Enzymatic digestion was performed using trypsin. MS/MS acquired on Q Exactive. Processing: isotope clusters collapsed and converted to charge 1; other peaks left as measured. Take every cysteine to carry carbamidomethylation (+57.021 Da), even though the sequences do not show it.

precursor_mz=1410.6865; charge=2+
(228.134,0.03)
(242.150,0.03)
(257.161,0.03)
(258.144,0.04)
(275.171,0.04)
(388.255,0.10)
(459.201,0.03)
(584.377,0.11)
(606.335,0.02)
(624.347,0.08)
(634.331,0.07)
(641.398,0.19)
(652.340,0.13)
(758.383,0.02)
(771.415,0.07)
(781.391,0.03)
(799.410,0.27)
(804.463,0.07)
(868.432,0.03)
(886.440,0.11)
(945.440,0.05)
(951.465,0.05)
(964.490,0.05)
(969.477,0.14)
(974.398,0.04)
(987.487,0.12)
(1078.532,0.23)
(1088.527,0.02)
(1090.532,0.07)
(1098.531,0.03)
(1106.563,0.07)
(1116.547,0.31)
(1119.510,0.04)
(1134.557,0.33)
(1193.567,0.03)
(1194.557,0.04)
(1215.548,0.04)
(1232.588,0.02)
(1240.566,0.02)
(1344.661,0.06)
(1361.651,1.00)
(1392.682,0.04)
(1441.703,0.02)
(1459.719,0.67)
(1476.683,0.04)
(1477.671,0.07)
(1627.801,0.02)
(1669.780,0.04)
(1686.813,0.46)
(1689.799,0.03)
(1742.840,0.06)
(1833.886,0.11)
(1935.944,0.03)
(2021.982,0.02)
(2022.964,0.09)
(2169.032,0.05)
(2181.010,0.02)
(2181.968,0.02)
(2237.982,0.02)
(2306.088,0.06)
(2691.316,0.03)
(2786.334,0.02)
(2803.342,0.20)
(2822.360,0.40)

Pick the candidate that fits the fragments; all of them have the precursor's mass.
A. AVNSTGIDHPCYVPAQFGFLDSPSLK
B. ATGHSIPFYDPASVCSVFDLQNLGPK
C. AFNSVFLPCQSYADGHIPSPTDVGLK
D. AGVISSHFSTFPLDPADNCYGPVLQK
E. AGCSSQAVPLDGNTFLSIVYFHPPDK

Candidate D, AGVISSHFSTFPLDPADNCYGPVLQK. How many b and y ions does each candidate match? 1 for A, 0 for B, 0 for C, 23 for D and 0 for E.

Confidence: firm, 99%
Interpreted peaks:
* 228.134 = b3
* 242.150 = internal LQ
* 257.161 = y2-H2O
* 258.144 = y2-NH3
* 275.171 = y2
* 388.255 = y3
* 459.201 = internal SSHF
* 584.377 = y5
* 624.347 = a7
* 634.331 = b7-H2O
* 641.398 = y6
* 652.340 = b7
* 771.415 = a8
* 781.391 = b8-H2O
* 799.410 = b8
* 804.463 = y7
* 868.432 = b9-H2O
* 886.440 = b9
* 964.490 = y8
* 969.477 = b10-H2O
* 987.487 = b10
* 1078.532 = y9
* 1106.563 = a11
* 1116.547 = b11-H2O
* 1134.557 = b11
* 1193.567 = y10
* 1361.651 = y12
* 1441.703 = b14-H2O
* 1459.719 = b14
* 1476.683 = y13
* 1627.801 = b16
* 1669.780 = y15-NH3
* 1686.813 = y15
* 1742.840 = b17
* 1833.886 = y16
* 2169.032 = y19
* 2306.088 = y20